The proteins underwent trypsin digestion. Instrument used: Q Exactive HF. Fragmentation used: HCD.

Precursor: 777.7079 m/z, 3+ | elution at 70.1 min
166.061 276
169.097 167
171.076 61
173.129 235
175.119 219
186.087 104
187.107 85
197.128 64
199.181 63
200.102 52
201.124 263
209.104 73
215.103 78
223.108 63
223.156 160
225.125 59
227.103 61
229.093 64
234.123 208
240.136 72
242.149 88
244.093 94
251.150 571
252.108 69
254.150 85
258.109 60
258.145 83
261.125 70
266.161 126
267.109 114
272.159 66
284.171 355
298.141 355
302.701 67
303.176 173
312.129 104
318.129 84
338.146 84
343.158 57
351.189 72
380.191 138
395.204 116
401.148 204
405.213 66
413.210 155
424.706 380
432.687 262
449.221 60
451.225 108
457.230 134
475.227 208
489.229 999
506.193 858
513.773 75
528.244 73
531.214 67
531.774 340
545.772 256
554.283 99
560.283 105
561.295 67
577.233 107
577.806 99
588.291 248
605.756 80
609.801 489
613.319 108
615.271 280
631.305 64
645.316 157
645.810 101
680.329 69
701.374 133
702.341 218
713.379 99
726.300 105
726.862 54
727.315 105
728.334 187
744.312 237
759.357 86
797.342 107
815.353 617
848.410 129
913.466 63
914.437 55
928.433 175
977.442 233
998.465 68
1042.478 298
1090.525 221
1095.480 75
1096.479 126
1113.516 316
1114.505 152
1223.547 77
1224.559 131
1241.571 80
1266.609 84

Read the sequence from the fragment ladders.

The 3+ precursor at m/z 777.7079 corresponds to a neutral mass of 2330.102 Da.

Start at 19.018 (water plus a proton) and follow the y series from the C-terminus:
y2 284.171: +265.153 = tentatively H + K, order unknown
y3 413.210: +129.039 = E
y4 528.244: +115.034 = D
y5 615.271: +87.027 = S
y6 744.312: +129.041 = E
y7 815.353: +71.041 = A
y8 928.433: +113.080 = L/I
y9 1042.478: +114.045 = N
y10 1113.516: +71.038 = A
y11 1241.571: +128.055 = Q
Last y ion to whole peptide (MH+): 1089.54 = a gap that this step does not resolve

We read the b series from the N-terminus, starting from a proton (1.007):
b2 251.150: +250.143 = tentatively H + L/I, order unknown
b3 380.191: +129.041 = E
b4 451.225: +71.034 = A
b5 588.291: +137.066 = H
b6 701.374: +113.083 = L/I
b7 848.410: +147.036 = M(+15.99)
b8 977.442: +129.032 = E
b9 1090.525: +113.083 = L/I

These singly charged ions give only part of the sequence: (250.143 Da)EAHLM[+15.9949]ELQANLAESDE(265.153 Da). I and L are not distinguished.

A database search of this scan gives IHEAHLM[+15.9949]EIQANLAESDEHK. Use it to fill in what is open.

250.143 = IH (calculated 250.143)
265.153 = HK (calculated 265.154)
The whole peptide comes to 2330.096 Da, against 2330.102 measured.

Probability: 0.99
Matched peaks:
m/z 489.23: b8++
m/z 815.35: y7+
m/z 251.15: b2+
m/z 609.80: b10++
m/z 424.71: b7++
m/z 284.17: y2+
m/z 1113.52: y10+
m/z 1042.48: y9+
m/z 615.27: y5+
m/z 545.77: b9++
m/z 588.29: b5+
m/z 744.31: y6+
m/z 977.44: b8+
m/z 1090.53: b9+
m/z 702.34: b12++
m/z 928.43: y8+
m/z 223.16: a2+
m/z 645.32: b11++
m/z 413.21: y3+
m/z 380.19: b3+
m/z 701.37: b6+
m/z 1224.56: y11-NH3+
m/z 848.41: b7+
m/z 1096.48: y10-NH3+
m/z 266.16: y2-H2O+
m/z 395.20: y3-H2O+
m/z 267.11: int(HE)
m/z 451.23: b4+
m/z 797.34: y7-H2O+
m/z 726.30: y6-H2O+
m/z 186.09: int(AN)
m/z 242.15: int(IQ)
m/z 338.15: int(HEA)
m/z 1241.57: y11+
m/z 1223.55: y11-H2O+
m/z 209.10: int(AH)
m/z 528.24: y4+
m/z 351.19: b6++
m/z 261.13: int(LM[+15.9949])
m/z 200.10: int(QA)